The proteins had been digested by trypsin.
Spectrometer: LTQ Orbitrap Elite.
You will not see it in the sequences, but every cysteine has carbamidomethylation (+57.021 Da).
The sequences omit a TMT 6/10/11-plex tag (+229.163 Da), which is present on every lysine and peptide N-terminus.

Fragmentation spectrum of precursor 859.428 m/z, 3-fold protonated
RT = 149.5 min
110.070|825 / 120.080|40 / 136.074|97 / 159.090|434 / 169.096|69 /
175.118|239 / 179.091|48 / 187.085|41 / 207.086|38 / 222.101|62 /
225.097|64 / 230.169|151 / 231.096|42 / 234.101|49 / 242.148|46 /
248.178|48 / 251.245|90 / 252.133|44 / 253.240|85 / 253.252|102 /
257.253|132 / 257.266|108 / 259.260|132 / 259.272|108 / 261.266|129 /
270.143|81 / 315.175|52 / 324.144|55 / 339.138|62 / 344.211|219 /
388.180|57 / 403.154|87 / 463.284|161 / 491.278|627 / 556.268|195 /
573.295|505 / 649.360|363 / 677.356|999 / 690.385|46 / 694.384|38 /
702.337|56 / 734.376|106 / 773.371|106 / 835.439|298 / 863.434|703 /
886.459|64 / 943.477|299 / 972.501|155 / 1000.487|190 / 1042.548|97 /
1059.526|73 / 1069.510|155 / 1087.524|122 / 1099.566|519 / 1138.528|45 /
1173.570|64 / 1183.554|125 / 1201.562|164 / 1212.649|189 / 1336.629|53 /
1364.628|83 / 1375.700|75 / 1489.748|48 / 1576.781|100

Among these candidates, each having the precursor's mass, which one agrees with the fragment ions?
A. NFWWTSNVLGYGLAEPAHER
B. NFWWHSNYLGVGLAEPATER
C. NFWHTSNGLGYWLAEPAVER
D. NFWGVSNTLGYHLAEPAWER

Best fit: B
Matching b and y ions: 5 for A, 20 for B, 6 for C and 5 for D.

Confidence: 99%
Assigned peaks: imm. H = 110.070 | imm. F = 120.080 | imm. Y = 136.074 | imm. W = 159.090 | int(PA) = 169.096 | y1 = 175.118 | int(HS-H2O) = 207.086 | int(HS) = 225.097 | intact tag = 230.169 | int(TE) = 231.096 | int(GLA) = 242.148 | int(PAT-H2O) = 252.133 | int(PAT) = 270.143 | int(WH) = 324.144 | int(HSN) = 339.138 | b1 = 344.211 | y3-NH3 = 388.180 | a2 = 463.284 | b2 = 491.278 | y5-NH3 = 556.268 | y5 = 573.295 | a3 = 649.360 | b3 = 677.356 | y6 = 702.337 | y7 = 773.371 | a4 = 835.439 | b4 = 863.434 | y8 = 886.459 | y9 = 943.477 | a5 = 972.501 | b5 = 1000.487 | y10 = 1042.548 | a6 = 1059.526 | b6-H2O = 1069.510 | b6 = 1087.524 | y11 = 1099.566 | a7 = 1173.570 | b7-H2O = 1183.554 | b7 = 1201.562 | y12 = 1212.649 | a8 = 1336.629 | b8 = 1364.628 | y13 = 1375.700 | y14 = 1489.748 | y15 = 1576.781